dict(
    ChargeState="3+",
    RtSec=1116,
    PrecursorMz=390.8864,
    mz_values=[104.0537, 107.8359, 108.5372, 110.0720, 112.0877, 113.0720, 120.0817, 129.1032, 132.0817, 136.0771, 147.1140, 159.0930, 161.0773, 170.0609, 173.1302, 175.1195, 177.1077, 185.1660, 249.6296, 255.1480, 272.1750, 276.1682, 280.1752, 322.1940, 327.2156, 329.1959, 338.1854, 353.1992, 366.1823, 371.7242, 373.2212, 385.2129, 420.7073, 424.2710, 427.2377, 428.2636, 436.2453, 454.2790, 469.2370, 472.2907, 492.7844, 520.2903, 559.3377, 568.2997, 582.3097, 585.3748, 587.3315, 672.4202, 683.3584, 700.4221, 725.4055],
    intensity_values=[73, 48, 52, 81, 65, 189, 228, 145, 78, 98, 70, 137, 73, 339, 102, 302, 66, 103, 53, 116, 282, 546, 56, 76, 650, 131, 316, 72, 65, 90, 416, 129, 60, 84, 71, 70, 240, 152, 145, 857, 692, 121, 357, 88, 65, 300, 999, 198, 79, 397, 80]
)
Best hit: WLESLRNPR (confidence 0.99)
Theoretical neutral mass: 1169.6305 Da
Mass error: +5.8 ppm
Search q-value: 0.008
Protein match: Ribonuclease TTHA0252 (DEACI_2522, A0A8S0WGF7)
Protein positions: 558-566
Precursor neutral mass: 1169.637 Da
Order not fixed by the main ion series: S4-N7
Assigned peaks: 175.12 is y1, 272.18 is y2, 371.72 is y6^2, 436.25 is y7^2, 492.78 is y8^2, 255.15 is y2-NH3, 725.41 is y6-NH3, 427.24 is y7-H2O^2, 385.21 is precursor-NH3^3, 112.09 is imm R-NH3, 159.09 is imm W
Apparently also in the isolation window: RLGPYLVTPR [z=3] - 327.22 is b3, 373.22 is y3, 424.27 is b4, 472.29 is y4, 585.37 is y5, 587.33 is b5, 700.42 is b6

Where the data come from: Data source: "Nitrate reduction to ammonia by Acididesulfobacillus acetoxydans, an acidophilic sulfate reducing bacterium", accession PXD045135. Sample source (organism): Acididesulfobacillus acetoxydans. Sample conditions: strain: DSM 29876; material: cells; medium: anoxic basal medium with glycerol and yeast extract; time: mid-exponential phase; treatment: nitrate as electron acceptor (20 mM nitrate). enzyme=trypsin. Spectra were acquired by HCD fragmentation; the instrument was Orbitrap Exploris 480.